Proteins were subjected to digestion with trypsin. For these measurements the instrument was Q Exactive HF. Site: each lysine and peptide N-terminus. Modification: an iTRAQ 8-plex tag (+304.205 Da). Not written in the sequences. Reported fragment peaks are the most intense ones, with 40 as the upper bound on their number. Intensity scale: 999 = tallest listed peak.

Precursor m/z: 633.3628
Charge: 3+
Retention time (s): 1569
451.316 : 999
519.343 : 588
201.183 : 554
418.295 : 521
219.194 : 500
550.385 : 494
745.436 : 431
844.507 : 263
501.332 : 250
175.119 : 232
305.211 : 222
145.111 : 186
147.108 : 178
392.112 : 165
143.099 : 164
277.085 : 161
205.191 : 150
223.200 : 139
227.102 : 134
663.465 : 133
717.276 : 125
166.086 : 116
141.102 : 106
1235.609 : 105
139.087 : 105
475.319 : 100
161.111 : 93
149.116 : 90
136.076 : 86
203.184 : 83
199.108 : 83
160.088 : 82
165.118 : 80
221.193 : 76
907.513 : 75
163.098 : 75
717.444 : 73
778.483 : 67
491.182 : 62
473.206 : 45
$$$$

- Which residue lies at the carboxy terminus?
  Lysine, i.e. K.

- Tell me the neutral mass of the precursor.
  1897.067 Da = 3 × (m/z − 1.00728).

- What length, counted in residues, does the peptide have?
  Number of residues: 11.

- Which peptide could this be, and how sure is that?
  LTPEVM(ox)EDLVK, 99%

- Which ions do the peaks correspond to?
  199.11 internal TP, 227.10 internal PE, 277.09 internal M(ox)E, 305.21 intact tag, 392.11 internal M(ox)ED, 418.30 b1, 451.32 y1, 473.21 internal PEVM(ox), 491.18 internal VM(ox)ED, 501.33 b2-H2O, 519.34 b2, 550.39 y2, 663.47 y3, 717.28 internal PEVM(ox)ED, 717.44 a4, 745.44 b4, 844.51 b5, 1235.61 b8

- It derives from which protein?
  Visinin-like protein 1 (A0A3Q1GUI0), residues 21 to 31; number of other genes with the same peptide: 3.